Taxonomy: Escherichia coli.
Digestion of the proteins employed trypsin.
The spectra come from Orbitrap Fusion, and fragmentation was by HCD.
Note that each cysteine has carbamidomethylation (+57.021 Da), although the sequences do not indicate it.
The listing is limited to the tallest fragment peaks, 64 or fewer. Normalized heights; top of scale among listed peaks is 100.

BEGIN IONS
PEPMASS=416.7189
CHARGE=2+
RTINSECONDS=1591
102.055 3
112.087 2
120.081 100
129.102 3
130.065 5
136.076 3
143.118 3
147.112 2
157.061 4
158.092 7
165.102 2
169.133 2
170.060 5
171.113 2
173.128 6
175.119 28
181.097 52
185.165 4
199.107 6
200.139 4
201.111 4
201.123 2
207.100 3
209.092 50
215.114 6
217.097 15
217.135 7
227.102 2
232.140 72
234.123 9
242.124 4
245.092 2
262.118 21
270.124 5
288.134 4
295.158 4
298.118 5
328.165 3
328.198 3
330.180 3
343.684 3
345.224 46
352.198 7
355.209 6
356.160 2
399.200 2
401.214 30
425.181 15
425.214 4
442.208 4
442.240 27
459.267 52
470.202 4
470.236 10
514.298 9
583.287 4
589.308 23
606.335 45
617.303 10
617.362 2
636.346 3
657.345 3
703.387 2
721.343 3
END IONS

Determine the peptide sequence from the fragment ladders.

Precursor record: m/z 416.7189 | charge 2+ | neutral mass 831.423 Da.

We read the y series from the C-terminus, starting from water plus a proton (19.018):
y1 175.119: +156.101 = R
y2 232.140: +57.021 = G
y3 345.224: +113.084 = L/I
y4 459.267: +114.043 = N
y5 606.335: +147.068 = F
y6 703.387: +97.052 = P
How far from the last y ion to MH+? 129.04 = E

The sequence assigned to this spectrum is EPFNLGR, and its computed mass is 831.424 Da. These steps cannot tell L from I.

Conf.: very strong
Interpreted peaks: 175.119: y1; 232.140: y2; 345.224: y3; 459.267: y4; 606.335: y5; 703.387: y6; 352.198: y6++; 227.102: b2; 158.092: y1-NH3; 215.114: y2-NH3; 328.198: y3-NH3; 442.240: y4-NH3; 589.308: y5-NH3; 295.158: y5-NH3++; 343.684: y6-NH3++; 209.092: b2-H2O; 356.160: b3-H2O; 470.202: b4-H2O; 583.287: b5-H2O; 102.055: a1; 199.107: a2; 143.118: internal LG-CO; 171.113: internal LG; 234.123: internal FN-CO; 262.118: internal FN; 112.087: imm. R-NH3; 120.081: imm. F